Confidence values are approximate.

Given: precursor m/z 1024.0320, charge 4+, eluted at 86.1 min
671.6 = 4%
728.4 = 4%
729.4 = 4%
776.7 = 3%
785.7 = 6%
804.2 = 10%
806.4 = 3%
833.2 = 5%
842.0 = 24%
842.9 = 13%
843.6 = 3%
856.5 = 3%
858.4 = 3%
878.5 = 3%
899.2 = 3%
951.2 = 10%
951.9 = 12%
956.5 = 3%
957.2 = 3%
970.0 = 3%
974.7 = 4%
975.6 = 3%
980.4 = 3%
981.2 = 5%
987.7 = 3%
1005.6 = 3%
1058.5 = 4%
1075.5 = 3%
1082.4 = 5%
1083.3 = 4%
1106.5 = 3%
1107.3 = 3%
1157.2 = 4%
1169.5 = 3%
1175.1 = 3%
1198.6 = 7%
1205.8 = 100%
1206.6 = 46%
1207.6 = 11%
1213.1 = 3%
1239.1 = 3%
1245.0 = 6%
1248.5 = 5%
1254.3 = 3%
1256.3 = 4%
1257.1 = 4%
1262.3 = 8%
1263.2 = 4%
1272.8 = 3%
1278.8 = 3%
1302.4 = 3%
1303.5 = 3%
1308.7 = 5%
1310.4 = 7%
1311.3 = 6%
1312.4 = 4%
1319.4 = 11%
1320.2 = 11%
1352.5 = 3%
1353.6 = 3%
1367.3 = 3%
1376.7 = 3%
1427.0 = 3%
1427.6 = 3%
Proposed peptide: HLEGMSDQAIMELNLPTGIPIVYELDQNLKPTKPMR picked at isotope +1
P(correct): 75%
Lower-ranked matches: nothing close
Observed mass: 4092.099 Da (M+1 peak)
Annotated peaks:
671.6 = 4% "n/a"
728.4 = 4% "n/a"
729.4 = 4% "n/a"
776.7 = 3% "n/a"
785.7 = 6% "n/a"
804.2 = 10% "y21+++"
806.4 = 3% "n/a"
833.2 = 5% "n/a"
842.0 = 24% "b15++ or y22+++"
842.9 = 13% "n/a"
843.6 = 3% "n/a"
856.5 = 3% "n/a"
858.4 = 3% "n/a"
878.5 = 3% "n/a"
899.2 = 3% "n/a"
951.2 = 10% "n/a"
951.9 = 12% "n/a"
956.5 = 3% "n/a"
957.2 = 3% "n/a"
970.0 = 3% "n/a"
974.7 = 4% "n/a"
975.6 = 3% "n/a"
980.4 = 3% "n/a"
981.2 = 5% "n/a"
987.7 = 3% "n/a"
1005.6 = 3% "n/a"
1058.5 = 4% "n/a"
1075.5 = 3% "n/a"
1082.4 = 5% "b10"
1083.3 = 4% "b10 isotope"
1106.5 = 3% "n/a"
1107.3 = 3% "n/a"
1157.2 = 4% "y20++"
1169.5 = 3% "n/a"
1175.1 = 3% "n/a"
1198.6 = 7% "n/a"
1205.8 = 100% "y21++"
1206.6 = 46% "n/a"
1207.6 = 11% "n/a"
1213.1 = 3% "n/a"
1239.1 = 3% "n/a"
1245.0 = 6% "n/a"
1248.5 = 5% "n/a"
1254.3 = 3% "n/a"
1256.3 = 4% "n/a"
1257.1 = 4% "n/a"
1262.3 = 8% "n/a"
1263.2 = 4% "n/a"
1272.8 = 3% "n/a"
1278.8 = 3% "n/a"
1302.4 = 3% "n/a"
1303.5 = 3% "n/a"
1308.7 = 5% "n/a"
1310.4 = 7% "n/a"
1311.3 = 6% "n/a"
1312.4 = 4% "n/a"
1319.4 = 11% "y23++"
1320.2 = 11% "n/a"
1352.5 = 3% "n/a"
1353.6 = 3% "n/a"
1367.3 = 3% "n/a"
1376.7 = 3% "n/a"
1427.0 = 3% "n/a"
1427.6 = 3% "n/a"

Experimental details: Proteins were proteolysed with trypsin. Fragmentation used: CID. Low-resolution MS/MS; allow 0.5 m/z on fragment masses.